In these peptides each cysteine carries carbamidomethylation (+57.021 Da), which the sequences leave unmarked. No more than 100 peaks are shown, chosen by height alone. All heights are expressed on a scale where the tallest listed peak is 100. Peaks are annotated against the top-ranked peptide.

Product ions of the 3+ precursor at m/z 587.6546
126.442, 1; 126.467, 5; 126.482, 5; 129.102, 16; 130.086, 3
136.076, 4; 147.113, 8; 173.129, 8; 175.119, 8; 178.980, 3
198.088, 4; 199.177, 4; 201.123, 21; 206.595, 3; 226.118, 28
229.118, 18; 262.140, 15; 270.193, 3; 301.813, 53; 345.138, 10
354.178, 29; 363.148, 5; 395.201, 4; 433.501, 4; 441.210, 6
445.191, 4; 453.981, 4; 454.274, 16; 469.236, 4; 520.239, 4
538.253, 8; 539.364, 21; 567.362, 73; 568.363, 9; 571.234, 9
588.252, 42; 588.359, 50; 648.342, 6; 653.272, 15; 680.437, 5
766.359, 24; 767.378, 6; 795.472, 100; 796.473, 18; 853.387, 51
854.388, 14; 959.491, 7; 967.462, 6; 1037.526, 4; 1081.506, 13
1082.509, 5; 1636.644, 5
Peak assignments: 147.113 is y1 +K, 262.140 is y2 +D, 538.253 is y4 +EF, 653.272 is y5 +D, 766.359 is y6 +L, 853.387 is y7 +S, 1081.506 is y9 +DI, 270.193 is b2 +RI, 454.274 is b4 +PS, 567.362 is b5 +I, 680.437 is b6 +L, 795.472 is b7 +D, 129.102 is y1-H2O, 130.086 is y1-NH3, 520.239 is y4-H2O, 175.119 is b3-H2O++, 539.364 is a5, 173.129 is internal SI-CO, 201.123 is internal SI, 229.118 is internal LD, 445.191 is internal SLDE, 568.363 is b5 isotope, 796.473 is b7 isotope, 854.388 is y7 isotope, 1082.509 is y9 isotope
Peptide call: RIPSILDISLDEFDK (confidence 99%)
Modified residues: none
Formula: C79H129N19O26
Monoisotopic mass: 1759.9356 Da
Bond coverage: 11 of 14
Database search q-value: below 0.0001
Order not fixed by the main ion series: R1-I2, P3-S4, E12-F13

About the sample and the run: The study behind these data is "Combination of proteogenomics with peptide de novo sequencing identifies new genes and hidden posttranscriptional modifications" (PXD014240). The specimen is from Sordaria macrospora. The sample: strain: R19027 (wild type); genotype: wild type; genome: PRJNA391581; material: mycelium; time: 7 days; medium: BMM liquid medium; method: trypsin digestion, pH 8. Digestion: trypsin.